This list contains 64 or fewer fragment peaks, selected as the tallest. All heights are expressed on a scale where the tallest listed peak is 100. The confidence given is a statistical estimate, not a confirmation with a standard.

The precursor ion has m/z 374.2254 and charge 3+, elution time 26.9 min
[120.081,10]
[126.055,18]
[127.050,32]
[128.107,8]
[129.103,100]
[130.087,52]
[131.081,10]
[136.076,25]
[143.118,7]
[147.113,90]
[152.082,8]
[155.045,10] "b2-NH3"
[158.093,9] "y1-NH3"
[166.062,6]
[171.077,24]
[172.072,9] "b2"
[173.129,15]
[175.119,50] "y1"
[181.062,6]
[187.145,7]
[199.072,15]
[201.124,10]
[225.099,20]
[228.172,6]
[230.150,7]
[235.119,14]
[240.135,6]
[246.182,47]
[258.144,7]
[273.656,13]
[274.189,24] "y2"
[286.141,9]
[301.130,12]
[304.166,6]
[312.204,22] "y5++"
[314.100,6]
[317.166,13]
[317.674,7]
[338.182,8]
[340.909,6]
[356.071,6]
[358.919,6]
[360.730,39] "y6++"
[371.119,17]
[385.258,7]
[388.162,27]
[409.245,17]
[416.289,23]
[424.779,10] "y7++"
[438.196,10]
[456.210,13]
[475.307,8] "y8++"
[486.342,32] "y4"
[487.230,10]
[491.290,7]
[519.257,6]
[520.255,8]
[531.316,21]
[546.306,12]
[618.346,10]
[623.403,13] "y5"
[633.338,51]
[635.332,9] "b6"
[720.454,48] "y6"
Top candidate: GNTKPHIVVR (high)
Modified residues: none | Formula: C49H85N17O13 | Precursor mass error: +2.8 ppm | Share of listed intensity explained: 24% | Cleavages seen: 7 of 9 | From protein: Cysteine proteinase (A0A8R2C5E0) | Species: Bombyx mori | Neutral mass: 1119.654 Da

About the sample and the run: The sample was prepared from Bombyx mori. The sample: material: whole animal; time: pupa, day 3 post-pupation; stage: pupa. Peptides were generated by digestion with trypsin. The peptide ions were fragmented by HCD; the mass spectrometer was Orbitrap Exploris 480.